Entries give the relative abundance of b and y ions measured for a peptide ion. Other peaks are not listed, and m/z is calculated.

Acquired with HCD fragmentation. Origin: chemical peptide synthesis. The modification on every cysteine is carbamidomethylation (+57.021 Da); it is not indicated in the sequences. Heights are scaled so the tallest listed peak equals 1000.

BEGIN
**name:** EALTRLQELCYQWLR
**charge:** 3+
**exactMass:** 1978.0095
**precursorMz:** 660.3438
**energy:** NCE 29
Product m/z	Relative	ion
175.119	190	y1
201.087	170	b2
288.203	140	y2
314.171	20	b3
383.206	60	y5^2
406.735	10	b7^2
463.221	100	y6^2
471.256	40	b8^2
474.282	400	y3
519.763	30	y7^2
571.320	30	b5
602.341	490	y4
684.404	40	b6
753.375	10	b12^2
765.404	850	y5
782.906	110	y11^2
812.462	70	b7
833.430	470	y12^2
846.414	20	b13^2
889.972	650	y13^2
902.956	10	b14^2
925.435	1000	y6
941.505	170	b8
1038.519	210	y7
1054.589	90	b9
1167.562	140	y8
1214.620	30	b10
1295.620	30	y9
END

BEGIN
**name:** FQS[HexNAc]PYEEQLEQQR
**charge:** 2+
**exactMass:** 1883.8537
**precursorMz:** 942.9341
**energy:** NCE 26
Product m/z	Relative	ion
175.119	80	y1
276.134	970	b2
303.178	140	y2
431.236	290	y3
560.279	280	y4
611.789	30	y9^2
660.315	970	y10^2
673.363	220	y5
801.421	220	y6
930.464	310	y7
1059.506	190	y8
1222.570	80	y9
1319.623	1000	y10
1609.734	30	y11
END

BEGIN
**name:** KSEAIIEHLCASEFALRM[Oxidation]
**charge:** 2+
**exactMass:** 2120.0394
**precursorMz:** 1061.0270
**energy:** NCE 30
Product m/z	Relative	ion
345.177	100	b3
416.214	300	b4
506.276	200	y4
511.287	200	b9^2
529.298	1000	b5
642.382	700	b6
653.344	200	y5
675.818	100	y11^2
771.425	500	b7
782.387	100	y6
869.419	200	y7
888.942	200	y15^2
908.484	600	b8
940.456	200	y8
953.464	200	y16^2
978.504	300	b17^2
996.979	200	y17^2
1021.568	500	b9
1100.486	600	y9
1181.598	100	b10
1213.570	300	y10
1350.629	400	y11
1479.672	200	y12
END